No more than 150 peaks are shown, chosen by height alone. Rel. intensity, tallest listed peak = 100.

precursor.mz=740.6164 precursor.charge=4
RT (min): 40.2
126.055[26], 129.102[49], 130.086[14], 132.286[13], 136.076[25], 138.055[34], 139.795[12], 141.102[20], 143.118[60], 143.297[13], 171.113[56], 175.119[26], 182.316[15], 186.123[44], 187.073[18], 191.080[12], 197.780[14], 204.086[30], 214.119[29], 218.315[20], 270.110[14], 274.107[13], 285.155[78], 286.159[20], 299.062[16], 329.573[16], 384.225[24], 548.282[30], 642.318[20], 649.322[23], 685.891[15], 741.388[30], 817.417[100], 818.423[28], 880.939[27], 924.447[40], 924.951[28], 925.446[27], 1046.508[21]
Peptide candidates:
#1 AVNVGSGGVQGSVSGESNTALRDPATAGSSAR (fairly high)
Formula: C118H199N41O48; Intensity explained: 62%; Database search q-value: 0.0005; Protein: Uncharacterized protein (AFUA_1G13550, Q4WS95); Protein positions: 96-127; Order not shown by the fragments: A1-V2, G5-G8, V9-V13, G15-D23, P24-A25, A27-A31
Marked peaks: y1 175.119; y6 548.282; y7 649.322; y9 817.417; y18^2 880.939; y19^2 924.447; b2 171.113; b3 285.155; b4 384.225; b8 642.318; a2 143.118; internal VN-CO 186.123; internal GE 187.073; internal VN 214.119; b3 iso1 286.159; y9 iso1 818.423; y19^2 iso1 924.951; y19^2 iso2 925.446

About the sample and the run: Sample conditions: material: conidial surface peptides (trypsin shaving); medium: potato dextrose agar. Enzyme: trypsin. Acquisition was done on Q Exactive HF.